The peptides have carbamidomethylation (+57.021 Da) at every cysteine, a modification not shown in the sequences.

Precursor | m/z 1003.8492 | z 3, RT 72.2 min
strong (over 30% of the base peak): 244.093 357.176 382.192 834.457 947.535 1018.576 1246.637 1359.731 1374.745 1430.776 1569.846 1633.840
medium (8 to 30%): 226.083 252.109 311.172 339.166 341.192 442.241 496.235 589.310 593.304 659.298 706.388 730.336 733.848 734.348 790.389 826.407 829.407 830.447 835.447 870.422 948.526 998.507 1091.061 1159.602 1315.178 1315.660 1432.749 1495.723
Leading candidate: MLHNYAVGEVTHNLALSTLDQLFTHGK - 0.99
Elemental formula: C134H209N37O40S; Intensity explained: 51%; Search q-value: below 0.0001
Identified fragments: 341.192 is y3 | 442.241 is y4 | 589.310 is y5 | 830.447 is y7 | 1159.602 is y10 | 1246.637 is y11 | 1359.731 is y12 | 1430.776 is y13 | 1091.061 is y20²⁺ | 382.192 is b3 | 496.235 is b4 | 659.298 is b5 | 730.336 is b6 | 829.407 is b7 | 733.848 is b13²⁺ | 790.389 is b14²⁺ | 244.093 is internal-DQ | 252.109 is internal-HN | 357.176 is internal-LDQ | 734.348 is b13²⁺ M+1

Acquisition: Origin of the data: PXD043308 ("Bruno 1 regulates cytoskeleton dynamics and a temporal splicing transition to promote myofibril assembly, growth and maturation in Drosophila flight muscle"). Taxon: Drosophila melanogaster. Recorded for this sample: material: flight muscle. The proteins were cleaved with trypsin. The spectra come from Q Exactive HF, and fragmentation was by HCD.